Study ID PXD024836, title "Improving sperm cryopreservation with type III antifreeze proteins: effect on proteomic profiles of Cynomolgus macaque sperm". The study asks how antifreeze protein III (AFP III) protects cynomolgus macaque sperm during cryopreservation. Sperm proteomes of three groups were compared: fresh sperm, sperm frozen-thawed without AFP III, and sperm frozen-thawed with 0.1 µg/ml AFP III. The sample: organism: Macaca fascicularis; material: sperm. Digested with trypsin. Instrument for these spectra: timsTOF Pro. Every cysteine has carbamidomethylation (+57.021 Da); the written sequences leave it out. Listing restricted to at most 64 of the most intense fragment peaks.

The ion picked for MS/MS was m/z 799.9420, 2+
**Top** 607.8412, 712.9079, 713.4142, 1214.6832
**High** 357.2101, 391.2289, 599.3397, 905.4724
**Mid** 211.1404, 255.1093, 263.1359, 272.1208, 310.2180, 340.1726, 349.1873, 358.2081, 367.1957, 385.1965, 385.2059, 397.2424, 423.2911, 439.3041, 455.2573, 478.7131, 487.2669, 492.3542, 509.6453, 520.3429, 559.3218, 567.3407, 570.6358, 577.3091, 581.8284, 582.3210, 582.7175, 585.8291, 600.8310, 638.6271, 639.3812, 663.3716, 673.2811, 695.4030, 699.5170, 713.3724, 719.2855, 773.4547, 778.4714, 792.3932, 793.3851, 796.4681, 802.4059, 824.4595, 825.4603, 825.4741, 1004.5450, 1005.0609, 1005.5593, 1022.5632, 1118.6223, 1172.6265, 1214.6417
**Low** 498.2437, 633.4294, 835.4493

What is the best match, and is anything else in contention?
SSPLPLVLNTWPFK
P(correct): 99%

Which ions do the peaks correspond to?
int. PL at 211.1404, b3 at 272.1208, a4 at 357.2101, b4-18 at 367.1957, b4 at 385.2059, y3 at 391.2289, int. LPLV at 423.2911, int. PLPLV at 520.3429, y9^2 at 559.3218, y4 at 577.3091, y10-17^2 at 599.3397, y10^2 at 607.8412, int. PLPLVL at 633.4294, y12^2 at 712.9079, y12^2 M+1 at 713.4142, y6 at 792.3932, y7 at 905.4724, y8 at 1004.5450, b10-17 at 1005.5593, b10 at 1022.5632, y10 at 1214.6832

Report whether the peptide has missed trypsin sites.
No missed cleavages.

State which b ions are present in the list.
b3, b4 and b10.

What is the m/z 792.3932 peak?
Peak at m/z 792.3932, assigned y6: the last 6 residues (NTWPFK), charge 1+.

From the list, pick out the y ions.
y3, y4, y6, y7, y8, y9, y10 and y12.